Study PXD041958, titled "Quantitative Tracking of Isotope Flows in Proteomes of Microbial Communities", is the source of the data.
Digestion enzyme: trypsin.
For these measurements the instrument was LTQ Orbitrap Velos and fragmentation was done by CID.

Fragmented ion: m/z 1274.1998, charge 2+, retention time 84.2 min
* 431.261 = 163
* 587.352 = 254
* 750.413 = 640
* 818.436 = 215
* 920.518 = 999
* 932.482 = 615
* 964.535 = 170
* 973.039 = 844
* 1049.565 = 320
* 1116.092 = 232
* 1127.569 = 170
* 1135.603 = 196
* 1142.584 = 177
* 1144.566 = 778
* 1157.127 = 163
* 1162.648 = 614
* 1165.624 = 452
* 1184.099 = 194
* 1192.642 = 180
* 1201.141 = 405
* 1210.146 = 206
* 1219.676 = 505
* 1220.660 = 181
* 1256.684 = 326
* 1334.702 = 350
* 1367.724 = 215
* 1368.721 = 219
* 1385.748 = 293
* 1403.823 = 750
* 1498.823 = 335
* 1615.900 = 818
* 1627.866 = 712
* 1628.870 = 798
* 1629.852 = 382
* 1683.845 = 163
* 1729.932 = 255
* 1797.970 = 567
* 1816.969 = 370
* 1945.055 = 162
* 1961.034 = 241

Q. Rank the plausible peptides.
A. {"IFQVDKSNPDKILEGIYGVNVAK": "90%"}

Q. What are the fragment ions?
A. 431.261 -> y4; 587.352 -> y6; 750.413 -> y7; 818.436 -> b7; 920.518 -> y9; 932.482 -> b8; 964.535 -> y18-17^2; 973.039 -> y18^2; 1049.565 -> y10; 1116.092 -> b20^2; 1135.603 -> y21-17^2; 1144.566 -> b10; 1162.648 -> y11; 1165.624 -> b21^2; 1201.141 -> b22^2; 1367.724 -> b12-18; 1368.721 -> b12-17; 1385.748 -> b12; 1403.823 -> y13; 1498.823 -> b13; 1615.900 -> y15; 1627.866 -> b14; 1628.870 -> b14+i; 1729.932 -> y16; 1797.970 -> b16; 1816.969 -> y17; 1945.055 -> y18; 1961.034 -> b17

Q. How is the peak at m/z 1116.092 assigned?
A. It is b20^2 at m/z 1116.092: the first 20 residues (IFQVDKSNPDKILEGIYGVN), charge 2+.

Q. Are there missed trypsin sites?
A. 2 in total, after K6 and K11.

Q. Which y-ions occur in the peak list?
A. y4, y6, y7, y9, y10, y11, y13, y15, y16, y17 and y18.

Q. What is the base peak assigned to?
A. m/z 920.518, ion y9, the last 9 residues (GIYGVNVAK), charge 1+.